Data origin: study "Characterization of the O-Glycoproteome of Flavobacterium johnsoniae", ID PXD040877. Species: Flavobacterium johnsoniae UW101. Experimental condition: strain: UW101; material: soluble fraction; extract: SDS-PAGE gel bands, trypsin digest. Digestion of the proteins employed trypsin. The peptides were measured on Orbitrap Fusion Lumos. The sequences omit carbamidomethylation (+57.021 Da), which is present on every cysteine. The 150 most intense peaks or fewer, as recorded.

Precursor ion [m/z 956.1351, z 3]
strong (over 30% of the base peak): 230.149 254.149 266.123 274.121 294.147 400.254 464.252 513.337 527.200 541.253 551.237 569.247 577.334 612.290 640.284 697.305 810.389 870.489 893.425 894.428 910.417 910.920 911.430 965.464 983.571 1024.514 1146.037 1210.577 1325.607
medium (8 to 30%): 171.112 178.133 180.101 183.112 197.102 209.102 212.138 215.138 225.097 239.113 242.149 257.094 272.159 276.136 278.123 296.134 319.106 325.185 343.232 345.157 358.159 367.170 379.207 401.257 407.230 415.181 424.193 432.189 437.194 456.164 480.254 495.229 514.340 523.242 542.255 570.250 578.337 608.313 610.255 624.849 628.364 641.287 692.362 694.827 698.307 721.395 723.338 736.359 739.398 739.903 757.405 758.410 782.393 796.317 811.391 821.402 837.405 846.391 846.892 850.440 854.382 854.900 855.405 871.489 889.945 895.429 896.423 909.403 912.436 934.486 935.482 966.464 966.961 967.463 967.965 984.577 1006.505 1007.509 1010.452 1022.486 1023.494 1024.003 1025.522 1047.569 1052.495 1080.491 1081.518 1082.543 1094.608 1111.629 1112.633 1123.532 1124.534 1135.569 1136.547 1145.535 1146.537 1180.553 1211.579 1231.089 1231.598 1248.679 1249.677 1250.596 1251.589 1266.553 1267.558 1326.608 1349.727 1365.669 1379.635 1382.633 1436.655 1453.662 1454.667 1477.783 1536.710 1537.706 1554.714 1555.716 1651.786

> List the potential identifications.
ICASHAGLTLGEDGATHQILEDIGLM[+15.9949]K [0.99]

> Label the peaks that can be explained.
230.149 y(2)-CH4SO
242.149 int AGL
254.149 int GLT-H2O
266.123 int HAG
272.159 int GLT
274.121 b(2)
276.136 y(2)-H2O
278.123 int ASH-H2O
294.147 y(2)
296.134 int ASH
319.106 int CAS
343.232 y(3)-CH4SO
345.157 b(3)
358.159 int LED
367.170 int THQ
379.207 int HQI
400.254 y(4)-CH4SO
401.257 y(4)-CH4SO M+1
407.230 y(3)
415.181 int LGED
432.189 b(4)
456.164 int CASH
464.252 y(4)
480.254 int THQI
513.337 y(5)-CH4SO
514.340 y(5)-CH4SO M+1
541.253 a(5)
542.255 a(5) M+1
551.237 b(5)-H2O
569.247 b(5)
570.250 b(5) M+1
577.334 y(5)
578.337 y(5) M+1
612.290 a(6)
628.364 y(6)-CH4SO
640.284 b(6)
641.287 b(6) M+1
692.362 y(6)
697.305 b(7)
698.307 b(7) M+1
757.405 y(7)-CH4SO
758.410 y(7)-CH4SO M+1
782.393 a(8)
810.389 b(8)
811.391 b(8) M+1
821.402 y(7)
846.391 b(17)++
846.892 b(17)++ M+1
870.489 y(8)-CH4SO
871.489 y(8)-CH4SO M+1
893.425 y(16)++
910.417 b(18)++
910.920 b(18)++ M+1
911.430 b(9)
912.436 b(9) M+1
934.486 y(8)
935.482 y(8) M+1
983.571 y(9)-CH4SO
984.577 y(9)-CH4SO M+1
1006.505 b(10)-H2O
1007.509 b(10)-H2O M+1
1023.494 b(20)++
1024.003 b(20)++ M+1
1024.514 b(10)
1025.522 b(10) M+1
1047.569 y(9)
1111.629 y(10)-CH4SO
1112.633 y(10)-CH4SO M+1
1145.535 b(22)++
1146.037 b(22)++ M+1
1146.537 b(22)++ M+2
1210.577 b(12)
1211.579 b(12) M+1
1325.607 b(13)
1326.608 b(13) M+1
1349.727 y(12)-CH4SO
1382.633 b(14)
1453.662 b(15)
1454.667 b(15) M+1
1477.783 y(14)-CH4SO
1536.710 b(16)-H2O
1537.706 b(16)-H2O M+1
1554.714 b(16)
1555.716 b(16) M+1

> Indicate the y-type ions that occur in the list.
y2, y3, y4, y5, y6, y7, y8, y9 and y16.

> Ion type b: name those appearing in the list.
b2, b3, b4, b5, b6, b7, b8, b9, b10, b12, b13, b14, b15, b16, b17, b18, b20 and b22.